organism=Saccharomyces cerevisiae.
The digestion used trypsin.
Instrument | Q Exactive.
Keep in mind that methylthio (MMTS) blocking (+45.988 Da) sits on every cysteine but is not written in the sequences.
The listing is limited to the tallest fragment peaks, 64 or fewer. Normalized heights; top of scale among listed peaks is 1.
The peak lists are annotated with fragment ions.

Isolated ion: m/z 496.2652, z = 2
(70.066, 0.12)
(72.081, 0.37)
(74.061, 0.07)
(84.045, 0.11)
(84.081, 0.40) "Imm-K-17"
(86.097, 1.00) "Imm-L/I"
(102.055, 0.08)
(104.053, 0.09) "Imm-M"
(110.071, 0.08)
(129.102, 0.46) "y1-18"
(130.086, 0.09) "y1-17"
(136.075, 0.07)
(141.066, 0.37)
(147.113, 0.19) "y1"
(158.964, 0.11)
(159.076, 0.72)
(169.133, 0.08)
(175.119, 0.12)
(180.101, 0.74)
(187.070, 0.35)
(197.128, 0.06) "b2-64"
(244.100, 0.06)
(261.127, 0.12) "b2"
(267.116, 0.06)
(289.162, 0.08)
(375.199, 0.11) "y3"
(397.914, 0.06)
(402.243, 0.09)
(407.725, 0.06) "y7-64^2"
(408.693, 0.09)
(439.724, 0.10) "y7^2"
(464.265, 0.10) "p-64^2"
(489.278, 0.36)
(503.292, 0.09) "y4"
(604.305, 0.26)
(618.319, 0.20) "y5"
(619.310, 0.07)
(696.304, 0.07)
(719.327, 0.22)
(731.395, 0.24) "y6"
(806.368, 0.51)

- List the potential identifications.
  IM[+15.9949]IDKNNK - 99%

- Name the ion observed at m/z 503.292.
  The identity of the m/z 503.292 peak is y4: the last 4 residues (KNNK), charge 1+.

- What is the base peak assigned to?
  m/z 86.097 is identified as Imm-L/I, representing the immonium ion of leucine or isoleucine.

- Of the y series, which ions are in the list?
  y1, y3, y4, y5, y6 and y7.

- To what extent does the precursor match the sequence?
  Error in ppm: -1.0 (calculated m/z 496.2657).